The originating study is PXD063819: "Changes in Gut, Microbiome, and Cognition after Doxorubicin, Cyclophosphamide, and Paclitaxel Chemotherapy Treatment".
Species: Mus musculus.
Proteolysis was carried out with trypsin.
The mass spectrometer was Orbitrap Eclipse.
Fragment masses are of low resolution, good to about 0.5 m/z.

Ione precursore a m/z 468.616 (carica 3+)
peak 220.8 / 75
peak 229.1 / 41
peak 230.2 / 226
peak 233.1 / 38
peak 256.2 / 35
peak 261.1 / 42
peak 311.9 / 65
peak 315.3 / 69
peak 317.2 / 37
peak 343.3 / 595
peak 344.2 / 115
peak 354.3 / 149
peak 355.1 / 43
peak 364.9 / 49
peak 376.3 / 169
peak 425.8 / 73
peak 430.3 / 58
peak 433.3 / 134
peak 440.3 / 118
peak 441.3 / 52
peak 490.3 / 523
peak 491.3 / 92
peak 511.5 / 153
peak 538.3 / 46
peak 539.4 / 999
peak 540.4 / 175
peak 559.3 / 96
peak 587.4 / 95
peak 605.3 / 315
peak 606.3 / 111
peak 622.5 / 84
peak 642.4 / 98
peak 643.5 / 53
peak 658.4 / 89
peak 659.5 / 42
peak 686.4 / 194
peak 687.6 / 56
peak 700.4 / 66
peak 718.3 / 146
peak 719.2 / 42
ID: (+229.16)-LPVM(+15.99)LDGGK(+229.16) - 99%
Molecular formula: C57[13C]8H112N12[15N]2O17S | Intensity explained: 67% | Bonds covered: 8 of 8 | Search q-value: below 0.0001 | Organism: Mus musculus | Measured neutral mass: 1402.826 Da
Labelled peaks: 376.3: y1, 433.3: y2, 490.3: y3, 605.3: y4, 718.3: y5, 343.3: b1, 440.3: b2, 539.4: b3, 686.4: b4, 700.4: y5-H2O, 315.3: a1, 491.3: y3 isotope, 540.4: b3 isotope, 606.3: y4 isotope, 687.6: b4 isotope, 719.2: y5 isotope